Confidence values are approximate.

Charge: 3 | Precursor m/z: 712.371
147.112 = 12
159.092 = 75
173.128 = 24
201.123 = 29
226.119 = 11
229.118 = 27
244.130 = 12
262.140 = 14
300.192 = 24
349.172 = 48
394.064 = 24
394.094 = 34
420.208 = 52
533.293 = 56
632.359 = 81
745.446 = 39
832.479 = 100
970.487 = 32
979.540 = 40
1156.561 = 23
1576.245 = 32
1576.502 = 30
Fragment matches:
* 147.11 = y1
* 159.09 = imm(W)
* 201.12 = a2
* 229.12 = b2
* 244.13 = y2-H2O
* 262.14 = y2
* 300.19 = a3
* 349.17 = y3
* 420.21 = y4
* 533.29 = y5
* 632.36 = y6
* 745.45 = y7
* 832.48 = y8
* 970.49 = b9
* 979.54 = y9
* 1156.56 = b10
ID: LDVDKLNGDWFSIVLASDK, 99%
PTMs: none | Formula: C97H151N23O31 | Calculated mass: 2134.0946 Da | Share of listed intensity explained: 81% | From protein: RCG31930 (Mup4, A0A8I6A4R9) | Position in protein: 29-47 | Protein's organism: Rattus norvegicus | Neutral mass: 2134.091 Da | Termini: one end was not made by the enzyme

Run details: The sample derives from Rattus norvegicus. Conditions of this sample: method: nanoLC-MS/MS, data-dependent acquisition, label-free. Cleavage enzyme: trypsin.